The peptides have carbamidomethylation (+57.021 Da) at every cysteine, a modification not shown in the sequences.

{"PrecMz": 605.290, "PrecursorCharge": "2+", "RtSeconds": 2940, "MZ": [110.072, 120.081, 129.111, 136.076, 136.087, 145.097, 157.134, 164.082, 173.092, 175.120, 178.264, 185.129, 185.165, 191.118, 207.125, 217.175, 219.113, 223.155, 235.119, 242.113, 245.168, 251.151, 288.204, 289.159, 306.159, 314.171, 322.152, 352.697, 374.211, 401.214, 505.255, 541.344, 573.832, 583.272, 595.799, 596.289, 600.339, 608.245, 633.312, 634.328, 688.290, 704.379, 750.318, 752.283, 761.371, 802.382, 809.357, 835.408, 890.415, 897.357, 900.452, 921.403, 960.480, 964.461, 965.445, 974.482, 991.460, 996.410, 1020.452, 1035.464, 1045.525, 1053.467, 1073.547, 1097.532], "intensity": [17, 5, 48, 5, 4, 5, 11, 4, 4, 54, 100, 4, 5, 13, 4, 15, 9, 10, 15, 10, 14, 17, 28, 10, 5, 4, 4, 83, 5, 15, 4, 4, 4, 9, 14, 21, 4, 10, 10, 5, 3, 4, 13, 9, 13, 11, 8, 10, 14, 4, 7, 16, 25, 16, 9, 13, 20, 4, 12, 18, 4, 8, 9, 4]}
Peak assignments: 120.081 = imm(F), 175.120 = y1, 191.118 = a2, 219.113 = b2, 306.159 = y2, 505.255 = y4, 596.289 = precursor-H2O 2+, 633.312 = y5, 688.290 = b6-NH3, 761.371 = y6, 890.415 = y7, 991.460 = y8, 1035.464 = b9
ID: AFTEQQAQMR (95%)
PTMs: none
Formula: C50H80N16O17S
Calculated monoisotopic mass: 1208.5608 Da
Intensity explained: 22%
Neutral mass: 1208.565 Da
Order not fixed by the main ion series: A1-F2, A7-Q8

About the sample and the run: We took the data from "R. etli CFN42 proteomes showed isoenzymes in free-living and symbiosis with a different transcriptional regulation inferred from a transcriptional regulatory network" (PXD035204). Sample from Rhizobium etli CFN 42. Comparative proteomics of Rhizobium etli CFN42 grown free-living for 6 h in ammonium-succinate minimal medium versus bacteroids isolated from Phaseolus vulgaris nodules at 18 days post-inoculation. Protein profiles were used to identify condition-specific isoenzymes and to infer transcriptional regulatory networks for each state. Cells lysed in urea/CHAPS, reduced, alkylated with IAA, ethanol-precipitated, lysines chemically acetylated, trypsin-digested, SDC removed; nano-LC-MS/MS on Orbitrap, MaxQuant label-free identification. Recorded for this sample: strain: CFN42; material: bacteroids from root nodules; setting: symbiosis with Phaseolus vulgaris; time: 18 days post-inoculation. The proteins had been digested by trypsin. Mass spectrometer: LTQ. Fragmentation method: HCD.